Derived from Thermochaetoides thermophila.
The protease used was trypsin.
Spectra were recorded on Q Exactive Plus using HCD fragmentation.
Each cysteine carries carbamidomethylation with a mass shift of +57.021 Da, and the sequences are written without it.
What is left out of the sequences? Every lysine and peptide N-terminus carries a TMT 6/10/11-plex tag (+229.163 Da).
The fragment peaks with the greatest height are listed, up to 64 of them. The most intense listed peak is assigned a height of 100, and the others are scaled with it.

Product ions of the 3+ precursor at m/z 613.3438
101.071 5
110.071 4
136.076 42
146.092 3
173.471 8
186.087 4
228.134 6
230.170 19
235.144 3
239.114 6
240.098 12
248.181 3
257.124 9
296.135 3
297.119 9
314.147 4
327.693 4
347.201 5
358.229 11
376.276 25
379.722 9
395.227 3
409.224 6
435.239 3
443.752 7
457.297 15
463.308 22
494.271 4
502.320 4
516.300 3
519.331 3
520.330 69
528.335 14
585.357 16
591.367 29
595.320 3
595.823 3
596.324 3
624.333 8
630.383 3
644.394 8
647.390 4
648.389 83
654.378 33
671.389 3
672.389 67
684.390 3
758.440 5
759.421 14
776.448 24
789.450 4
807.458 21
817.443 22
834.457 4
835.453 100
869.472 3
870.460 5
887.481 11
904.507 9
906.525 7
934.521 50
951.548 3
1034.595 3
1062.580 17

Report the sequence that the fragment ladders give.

Precursor m/z = 613.3438, charge = 3+, neutral mass = 1837.010 Da.

y ions, from the C-terminus, starting at water plus a proton (19.018):
y1 376.276: +357.258 = K(+229.16)
y2 463.308: +87.032 = S
y3 520.330: +57.022 = G
y4 591.367: +71.037 = A
y5 648.389: +57.022 = G
y6 776.448: +128.059 = Q
y7 904.507: +128.059 = Q
From the final y ion to the whole peptide (MH+): 933.51 = a gap of unknown composition

Start at 1.007 (a proton) and follow the b series from the N-terminus:
b1 358.229: +357.222 = Q with the terminal +229.16
b2 457.297: +99.068 = V
b3 528.335: +71.038 = A
b4 585.357: +57.022 = G
b5 672.389: +87.032 = S
b6 835.453: +163.064 = Y
b7 934.521: +99.068 = V
b8 1062.580: +128.059 = Q

Match = QVAGSYVQQGAGSK, mass (calc.) = 1837.010 Da.

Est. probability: 99%
Explained peaks:
Q immonium 101.071
Y immonium 136.076
int(QG) 186.087
int(VQ) 228.134
tag ion 230.170
int(QQ) 257.124
int(QQG) 314.147
b1 358.229
y1 376.276
y6-H2O(2+) 379.722
y7-H2O(2+) 443.752
b2 457.297
y2 463.308
y13(3+) 494.271
y3-H2O 502.320
y3 520.330
b3 528.335
b4 585.357
y4 591.367
y5-H2O 630.383
a5 644.394
y5 648.389
b5-H2O 654.378
b5 672.389
y6-H2O 758.440
y6-NH3 759.421
y6 776.448
a6 807.458
b6-H2O 817.443
b6 835.453
y7-NH3 887.481
y7 904.507
a7 906.525
b7 934.521
b8 1062.580